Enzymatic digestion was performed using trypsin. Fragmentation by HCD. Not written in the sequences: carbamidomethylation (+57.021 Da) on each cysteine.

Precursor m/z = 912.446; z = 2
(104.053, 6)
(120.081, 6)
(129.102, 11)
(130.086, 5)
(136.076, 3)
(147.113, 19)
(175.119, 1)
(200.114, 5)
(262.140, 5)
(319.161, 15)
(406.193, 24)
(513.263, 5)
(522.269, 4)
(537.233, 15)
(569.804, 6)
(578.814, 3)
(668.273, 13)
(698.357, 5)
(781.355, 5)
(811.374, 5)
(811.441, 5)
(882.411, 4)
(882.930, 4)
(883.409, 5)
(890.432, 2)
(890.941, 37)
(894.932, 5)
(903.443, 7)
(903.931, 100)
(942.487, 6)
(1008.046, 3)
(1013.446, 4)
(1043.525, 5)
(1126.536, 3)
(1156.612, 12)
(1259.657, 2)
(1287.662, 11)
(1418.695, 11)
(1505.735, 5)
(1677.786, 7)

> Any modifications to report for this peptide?
Yes, specifically carbamylation on the N-terminus.

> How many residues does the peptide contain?
Residue count: 15.

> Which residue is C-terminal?
K (lysine).

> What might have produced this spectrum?
[Carbamyl]-RLQQELMTLMMSGDK - 99%

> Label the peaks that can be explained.
Imm-M (104.05); y1-H2O+ (129.10); y1-NH3+ (130.09); y1+ (147.11); b1+ (200.11); y2+ (262.14); y3+ (319.16); y4+ (406.19); b8-H2O++ (513.26); b8++ (522.27); y5+ (537.23); b9-H2O++ (569.80); b9++ (578.81); y6+ (668.27); b5+ (698.36); y7+ (781.36); b6+ (811.44); y8+ (882.41); p-H2O++ (903.44); p-NH3++ (903.93); b7+ (942.49); y9+ (1013.45); b8+ (1043.53); y10+ (1126.54); b9+ (1156.61); a10+ (1259.66); b10+ (1287.66); b11+ (1418.70); b12+ (1505.74); b14+ (1677.79)

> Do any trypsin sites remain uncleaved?
Yes: after R1 (1 in all).

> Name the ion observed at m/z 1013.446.
The peak at m/z 1013.446 is y9+: the last 9 residues (MTLMMSGDK), charge 1+.

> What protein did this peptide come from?
Ubiquitin-conjugating enzyme E2 C (UBE2C, O00762), residues 34 to 48.